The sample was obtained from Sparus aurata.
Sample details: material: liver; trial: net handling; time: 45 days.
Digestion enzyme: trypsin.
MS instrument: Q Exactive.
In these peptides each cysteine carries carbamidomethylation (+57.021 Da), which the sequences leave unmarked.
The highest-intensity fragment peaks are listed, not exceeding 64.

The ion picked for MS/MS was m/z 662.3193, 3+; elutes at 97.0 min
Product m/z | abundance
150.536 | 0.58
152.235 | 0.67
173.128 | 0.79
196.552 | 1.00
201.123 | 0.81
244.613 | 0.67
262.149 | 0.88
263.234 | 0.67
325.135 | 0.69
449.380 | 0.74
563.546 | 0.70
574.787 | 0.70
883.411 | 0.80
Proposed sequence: LSSLLTEYYCHQLDSR
Confidence in the match: 60%
Marked peaks: a2 at 173.128, b2 at 201.123, y2 at 262.149